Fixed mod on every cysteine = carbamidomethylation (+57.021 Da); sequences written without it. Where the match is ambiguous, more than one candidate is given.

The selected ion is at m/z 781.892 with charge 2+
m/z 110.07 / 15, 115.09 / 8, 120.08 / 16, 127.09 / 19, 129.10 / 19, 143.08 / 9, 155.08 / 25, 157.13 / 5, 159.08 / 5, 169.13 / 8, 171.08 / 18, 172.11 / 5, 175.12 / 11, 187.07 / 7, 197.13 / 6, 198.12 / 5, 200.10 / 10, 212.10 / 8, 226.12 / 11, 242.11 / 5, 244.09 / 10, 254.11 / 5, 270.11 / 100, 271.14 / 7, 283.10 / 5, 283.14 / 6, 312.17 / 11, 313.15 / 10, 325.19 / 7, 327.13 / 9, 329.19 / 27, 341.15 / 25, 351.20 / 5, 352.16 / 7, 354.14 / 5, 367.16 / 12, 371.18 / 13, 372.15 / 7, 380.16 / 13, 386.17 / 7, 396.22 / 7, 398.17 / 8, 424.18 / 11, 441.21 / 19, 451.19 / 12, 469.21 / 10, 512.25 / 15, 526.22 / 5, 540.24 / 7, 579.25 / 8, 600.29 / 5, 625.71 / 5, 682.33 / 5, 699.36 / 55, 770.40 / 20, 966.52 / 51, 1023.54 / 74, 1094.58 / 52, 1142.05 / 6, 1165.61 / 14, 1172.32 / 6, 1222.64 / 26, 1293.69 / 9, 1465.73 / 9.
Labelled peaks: y1 (175.12) | y3 (329.19) | y6 (699.36) | y7 (770.40) | y9 (966.52) | y10 (1023.54) | y11 (1094.58) | y12 (1165.61) | y13 (1222.64) | y14 (1293.69) | y16 (1465.73) | b2 (155.08) | b3 (270.11) | b4 (341.15) | b5 (398.17) | b6 (469.21) | b7 (540.24) | y3-NH3 (312.17) | y6-NH3 (682.33) | b5-H2O (380.16) | b6-H2O (451.19) | b8-H2O (579.25) | a2 (127.09) | a3 (242.11) | a4 (313.15) | a6 (441.21) | a7 (512.25) | int(AA-CO) (115.09) | int(AA) (143.08) | int(DA-CO) (159.08) | int(PV-CO) (169.13) | int(DA) (187.07) | int(PV) (197.13) | int(AGA) (200.10) | int(AGP) (226.12) | int(GDA) (244.09) | int(AGAA) (271.14) | int(AGPV) (325.19) | int(PLC) (371.18)
Likeliest peptide: PGDAGAAGPVAPLCPGR
Estimated confidence: 99%
Modified residues: only the fixed ones
Cleavages seen: 12 of 16
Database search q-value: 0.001
From protein: Alpha-2-HS-glycoprotein (Ahsg, P24090)
Position in protein: 330-346
Neutral mass: 1561.769 Da
Order not fixed by the main ion series: P9-V10, P12-C14, P15-G16

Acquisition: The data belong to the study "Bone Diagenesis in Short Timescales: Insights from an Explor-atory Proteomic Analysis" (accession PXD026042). Sample species: Rattus rattus. Sample conditions: material: limb bone; extract: acid-insoluble guanidine hydrochloride extract. Digestion protease: trypsin. MS/MS acquired on Q Exactive HF.